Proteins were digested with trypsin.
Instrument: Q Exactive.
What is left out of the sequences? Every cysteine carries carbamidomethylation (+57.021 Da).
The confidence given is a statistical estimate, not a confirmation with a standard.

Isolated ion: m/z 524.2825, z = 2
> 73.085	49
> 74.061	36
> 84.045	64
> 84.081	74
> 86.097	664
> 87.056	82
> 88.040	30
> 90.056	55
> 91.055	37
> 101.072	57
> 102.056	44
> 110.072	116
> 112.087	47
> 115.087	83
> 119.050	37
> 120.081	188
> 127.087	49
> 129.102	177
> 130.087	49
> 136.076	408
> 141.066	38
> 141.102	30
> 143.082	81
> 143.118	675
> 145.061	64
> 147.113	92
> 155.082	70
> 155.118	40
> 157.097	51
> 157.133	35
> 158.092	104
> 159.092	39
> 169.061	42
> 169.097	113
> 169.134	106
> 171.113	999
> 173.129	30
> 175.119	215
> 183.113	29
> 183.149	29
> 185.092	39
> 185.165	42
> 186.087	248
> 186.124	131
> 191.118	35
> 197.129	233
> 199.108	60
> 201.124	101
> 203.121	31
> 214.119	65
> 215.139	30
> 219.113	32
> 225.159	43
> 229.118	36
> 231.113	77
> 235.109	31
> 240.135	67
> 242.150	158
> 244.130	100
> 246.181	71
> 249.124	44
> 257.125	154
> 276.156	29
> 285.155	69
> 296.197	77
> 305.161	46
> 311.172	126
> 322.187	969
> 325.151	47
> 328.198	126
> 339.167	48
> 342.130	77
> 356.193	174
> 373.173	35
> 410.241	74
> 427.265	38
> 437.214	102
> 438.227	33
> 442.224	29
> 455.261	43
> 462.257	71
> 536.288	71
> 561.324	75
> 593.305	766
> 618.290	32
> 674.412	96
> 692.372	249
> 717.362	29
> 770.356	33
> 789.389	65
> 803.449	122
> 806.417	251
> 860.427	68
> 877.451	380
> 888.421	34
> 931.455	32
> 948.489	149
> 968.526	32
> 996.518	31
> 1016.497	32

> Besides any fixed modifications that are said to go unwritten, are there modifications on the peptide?
Nope.

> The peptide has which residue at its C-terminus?
R = arginine.

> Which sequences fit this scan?
VAANVGVDFR (99%)

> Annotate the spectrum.
171.113 -> b2, 322.187 -> y2, 593.305 -> y5, 143.118 -> a2, 877.451 -> y8, 806.417 -> y7, 692.372 -> y6, 186.087 -> int AN, 175.119 -> y1, 120.081 -> Imm-F, 129.102 -> int VG-CO, 356.193 -> b4, 242.150 -> b3, 257.125 -> int AAN, 948.489 -> y9, 186.124 -> int NV-CO, 328.198 -> a4, 158.092 -> y1-NH3, 437.214 -> y3, 115.087 -> int AA-CO, 87.056 -> Imm-N, 143.082 -> int AA, 536.288 -> y4, 285.155 -> int ANV, 860.427 -> y8-NH3, 789.389 -> y7-NH3, 214.119 -> int NV, 157.097 -> int VG, 339.167 -> b4-NH3, 112.087 -> Imm-R-NH3, 305.161 -> y2-NH3, 455.261 -> b5, 427.265 -> a5, 931.455 -> y9-NH3, 88.040 -> Imm-D

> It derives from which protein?
OmpA domain protein (MXAN_5598, Q1D0T6), residues 2309 to 2318.